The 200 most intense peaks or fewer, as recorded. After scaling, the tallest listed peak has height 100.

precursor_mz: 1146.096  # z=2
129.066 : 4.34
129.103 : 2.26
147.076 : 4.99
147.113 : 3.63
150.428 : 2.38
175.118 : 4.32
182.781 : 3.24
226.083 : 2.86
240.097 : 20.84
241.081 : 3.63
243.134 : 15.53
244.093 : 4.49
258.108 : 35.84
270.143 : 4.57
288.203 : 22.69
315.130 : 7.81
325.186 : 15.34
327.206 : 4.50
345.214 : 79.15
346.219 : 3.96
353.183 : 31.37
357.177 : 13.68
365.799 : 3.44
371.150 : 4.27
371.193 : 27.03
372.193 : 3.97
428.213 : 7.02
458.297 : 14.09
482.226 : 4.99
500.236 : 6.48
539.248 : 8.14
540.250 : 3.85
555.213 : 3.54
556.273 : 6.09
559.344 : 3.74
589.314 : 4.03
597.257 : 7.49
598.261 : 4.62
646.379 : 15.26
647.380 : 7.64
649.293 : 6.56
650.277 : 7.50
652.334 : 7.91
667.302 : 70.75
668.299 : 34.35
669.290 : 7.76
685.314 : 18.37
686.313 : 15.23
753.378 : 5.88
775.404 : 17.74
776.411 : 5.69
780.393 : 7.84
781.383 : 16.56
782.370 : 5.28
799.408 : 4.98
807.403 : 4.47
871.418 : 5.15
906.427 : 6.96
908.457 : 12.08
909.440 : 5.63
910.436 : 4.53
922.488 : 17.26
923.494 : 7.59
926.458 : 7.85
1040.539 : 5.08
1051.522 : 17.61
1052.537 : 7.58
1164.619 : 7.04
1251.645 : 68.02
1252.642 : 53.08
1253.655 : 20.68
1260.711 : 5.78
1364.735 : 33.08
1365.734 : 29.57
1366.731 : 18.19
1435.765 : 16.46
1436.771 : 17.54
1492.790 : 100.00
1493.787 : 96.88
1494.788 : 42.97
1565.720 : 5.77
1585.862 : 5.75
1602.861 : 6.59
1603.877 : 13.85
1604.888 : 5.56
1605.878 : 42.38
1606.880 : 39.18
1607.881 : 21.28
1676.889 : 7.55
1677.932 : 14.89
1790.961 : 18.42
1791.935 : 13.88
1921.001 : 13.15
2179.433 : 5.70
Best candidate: EQLENALGAISLEFESTLPTK with an M+1 precursor (90%)
Theoretical neutral mass: 2289.1740 Da
Explained intensity: 81%
Order not fixed by the main ion series: E1-Q2, F14-E15, P19-T20
Labelled peaks:
- 1492.790: y14
- 1493.787: y14+i
- 345.214: y3
- 667.302: b6-H2O
- 1251.645: y11
- 1252.642: y11+i
- 1494.788: y14+2i
- 1605.878: y15
- 1606.880: y15+i
- 258.108: b2
- 668.299: b6-H2O+i
- 1364.735: y12
- 353.183: b3-H2O
- 1365.734: y12+i
- 371.193: b3
- 1607.881: y15+2i
- 240.097: b2-H2O
- 1253.655: y11+2i
- 1790.961: y17
- 685.314: b6
- 1366.731: y12+2i
- 1051.522: y9
- 1436.771: y13+i
- 922.488: y8
- 781.383: b7-NH3
- 1435.765: y13
- 243.134: internal LE
- 646.379: y6
- 686.313: b6+i
- 458.297: y4
- 357.177: internal LEN
- 908.457: b9-H2O
- 926.458: b9
- 780.393: b7-H2O
- 315.130: internal ENA
- 647.380: y6+i
- 923.494: y8+i
- 1676.889: y16
- 597.257: b5-NH3
- 1164.619: y10
- 428.213: internal LENA
- 500.236: b4
- 909.440: b9-NH3
- 482.226: b4-H2O
- 598.261: b5-NH3+i
- 910.436: b9-NH3+i
- 327.206: y3-H2O
- 244.093: internal EN
- 129.066: internal GA
- 372.193: b3+i
- 346.219: y3+i
- 559.344: y5
- 147.113: y1
- 241.081: b2-NH3
- 226.083: internal EN-H2O
- 129.103: y1-H2O

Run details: The sample was sourced from Homo sapiens. Digestion protease: trypsin. These are HCD spectra.